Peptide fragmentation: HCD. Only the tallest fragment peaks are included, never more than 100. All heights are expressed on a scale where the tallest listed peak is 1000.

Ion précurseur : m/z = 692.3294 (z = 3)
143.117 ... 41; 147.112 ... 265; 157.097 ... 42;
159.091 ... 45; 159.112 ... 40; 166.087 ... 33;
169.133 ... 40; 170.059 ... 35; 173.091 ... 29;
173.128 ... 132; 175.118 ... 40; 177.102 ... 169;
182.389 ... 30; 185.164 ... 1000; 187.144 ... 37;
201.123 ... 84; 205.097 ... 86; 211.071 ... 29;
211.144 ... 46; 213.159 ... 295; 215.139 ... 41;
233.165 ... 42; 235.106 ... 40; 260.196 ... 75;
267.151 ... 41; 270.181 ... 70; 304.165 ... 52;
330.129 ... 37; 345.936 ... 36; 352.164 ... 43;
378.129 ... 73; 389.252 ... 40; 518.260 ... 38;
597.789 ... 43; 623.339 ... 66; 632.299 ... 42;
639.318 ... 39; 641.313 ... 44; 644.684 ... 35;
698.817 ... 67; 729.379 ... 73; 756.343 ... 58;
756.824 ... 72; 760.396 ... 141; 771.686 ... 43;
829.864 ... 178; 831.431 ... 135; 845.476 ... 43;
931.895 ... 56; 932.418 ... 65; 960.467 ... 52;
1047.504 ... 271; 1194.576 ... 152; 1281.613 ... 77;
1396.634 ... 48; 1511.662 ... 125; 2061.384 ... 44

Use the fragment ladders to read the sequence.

Neutral precursor mass: 2073.966 Da, from m/z 692.3294 at charge 3+.

Reading from the C-terminal end, the y series starts at water plus a proton (19.018):
y1 147.112: +128.094 = K
y2 260.196: +113.084 = L/I
y? 623.339: +363.143 = an open gap
y? 760.396: +137.057 = H
y? 831.431: +71.035 = A
y? 960.467: +129.036 = E
y? 1047.504: +87.037 = S
y? 1194.576: +147.072 = F
y? 1281.613: +87.037 = S
y? 1396.634: +115.021 = D
y? 1511.662: +115.028 = D
From the final y ion to the whole peptide (MH+): 563.31 = an open gap

In the b series, reading runs from the N-terminus and begins at a proton (1.007):
b2 213.159: +212.152 = a gap that could be L/I + V
b3 270.181: +57.022 = G

Joining the ladders at b 270.181 and y 1511.662: 294.14 = tentatively F + F

Putting the steps together: [212.152 Da]G[294.14 Da]DDSFSEAH[363.143 Da]LK. This is not a full sequence. Leu and Ile weigh the same, so both are written L.

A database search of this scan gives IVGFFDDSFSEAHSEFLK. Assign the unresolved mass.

212.152 Da is IV, whose residues add up to 212.152.
294.14 Da is FF, whose residues add up to 294.137.
363.143 Da is SEF, whose residues add up to 363.143.
The peptide's calculated mass is 2073.968 Da.

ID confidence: 99%
Peak annotations: y1 +K (147.112) | y2 +L (260.196) | y5 +SEF (623.339) | y6 +H (760.396) | y7 +A (831.431) | y8 +E (960.467) | y9 +S (1047.504) | y10 +F (1194.576) | y10(2+) (597.789) | y11 +S (1281.613) | y11(2+) (641.313) | y12 +D (1396.634) | y12(2+) (698.817) | y13 +D (1511.662) | y13(2+) (756.343) | y14(2+) +F (829.864) | b2 +IV (213.159) | b3 +G (270.181) | y3-18 (389.252) | y11-18(2+) (632.299) | a2 (185.164) | int. VG (157.097) | int. GF-28 (177.102) | int. GF (205.097) | int. SF (235.106) | int. VGF (304.165) | int. GFF (352.164) | int. FDD (378.129)